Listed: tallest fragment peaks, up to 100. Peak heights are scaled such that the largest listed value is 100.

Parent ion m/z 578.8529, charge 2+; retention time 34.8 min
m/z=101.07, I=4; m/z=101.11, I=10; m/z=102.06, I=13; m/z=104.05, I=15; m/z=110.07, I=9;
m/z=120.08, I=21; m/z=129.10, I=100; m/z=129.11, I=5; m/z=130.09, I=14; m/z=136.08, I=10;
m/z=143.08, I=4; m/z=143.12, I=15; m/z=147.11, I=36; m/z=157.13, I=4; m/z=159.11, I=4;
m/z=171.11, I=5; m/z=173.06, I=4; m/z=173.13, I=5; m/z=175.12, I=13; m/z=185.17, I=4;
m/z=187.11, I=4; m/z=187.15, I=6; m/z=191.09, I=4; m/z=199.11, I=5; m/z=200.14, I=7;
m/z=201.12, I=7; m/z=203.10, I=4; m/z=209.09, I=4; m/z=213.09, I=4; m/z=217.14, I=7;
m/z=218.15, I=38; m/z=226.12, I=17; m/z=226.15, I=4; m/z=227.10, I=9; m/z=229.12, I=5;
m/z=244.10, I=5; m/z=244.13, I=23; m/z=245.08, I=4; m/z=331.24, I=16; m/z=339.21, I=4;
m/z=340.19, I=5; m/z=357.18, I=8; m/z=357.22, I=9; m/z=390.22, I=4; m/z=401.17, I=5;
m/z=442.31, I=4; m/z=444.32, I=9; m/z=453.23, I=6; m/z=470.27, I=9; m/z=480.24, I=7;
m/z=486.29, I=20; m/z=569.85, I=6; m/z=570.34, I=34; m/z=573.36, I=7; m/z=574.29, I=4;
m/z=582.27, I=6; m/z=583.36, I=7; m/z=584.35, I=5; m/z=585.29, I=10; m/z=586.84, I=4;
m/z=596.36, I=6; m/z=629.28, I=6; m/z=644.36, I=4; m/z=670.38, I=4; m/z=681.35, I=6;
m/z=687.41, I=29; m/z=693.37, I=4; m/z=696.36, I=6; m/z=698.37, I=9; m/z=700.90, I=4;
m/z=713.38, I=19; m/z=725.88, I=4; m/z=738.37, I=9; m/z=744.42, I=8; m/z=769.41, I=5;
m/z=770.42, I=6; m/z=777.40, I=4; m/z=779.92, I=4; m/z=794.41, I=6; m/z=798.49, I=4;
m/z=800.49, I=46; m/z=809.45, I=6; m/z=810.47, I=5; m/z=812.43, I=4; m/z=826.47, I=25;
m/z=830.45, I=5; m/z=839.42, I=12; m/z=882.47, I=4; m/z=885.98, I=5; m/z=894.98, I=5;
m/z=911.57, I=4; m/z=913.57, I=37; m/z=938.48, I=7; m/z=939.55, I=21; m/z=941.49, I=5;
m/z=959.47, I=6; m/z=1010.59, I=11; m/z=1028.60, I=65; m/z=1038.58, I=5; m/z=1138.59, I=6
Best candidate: KDILNELLAK, 99%
Modifications: none | Formula: C52H93N13O16 | Monoisotopic mass: 1155.6863 Da | Error: +4.3 ppm | Protein: ATP-dependent Clp protease proteolytic subunit (clpP, A0A1M6IYQ1) | Protein positions: 148-157 | Precursor neutral mass: 1155.691 Da | Peptide ends: one end was not made by the enzyme | Residues the ladder does not order: none
Fragment ions: 101.11 = a1, 102.06 = E immonium, 129.10 = y1-H2O, 130.09 = y1-NH3, 147.11 = y1, 200.14 = y2-H2O, 201.12 = y2-NH3, 218.15 = y2, 226.12 = b2-H2O, 227.10 = b2-NH3, 229.12 = internal DI, 244.13 = b2, 331.24 = y3, 339.21 = b3-H2O, 340.19 = b3-NH3, 357.18 = internal LNE, 357.22 = b3, 444.32 = y4, 569.85 = prec-H2O^2, 570.34 = prec-NH3^2, 573.36 = y5, 584.35 = b5, 670.38 = y6-NH3, 687.41 = y6, 696.36 = b6-NH3, 713.38 = b6, 800.49 = y7, 809.45 = b7-NH3, 826.47 = b7, 913.57 = y8, 939.55 = b8, 1010.59 = b9, 1028.60 = y9

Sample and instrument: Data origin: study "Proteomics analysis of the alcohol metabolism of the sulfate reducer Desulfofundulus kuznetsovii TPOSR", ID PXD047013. Source species: Desulfofundulus sp. TPOSR. Sample conditions: strain: TPOSR (DSM 110707); genome: GCF_011393055.1; material: cells; treatment: lactate (20 mM) as electron donor; time: mid-exponential phase. Digest: trypsin. Recorded with HCD fragmentation (instrument: Orbitrap Exploris 480).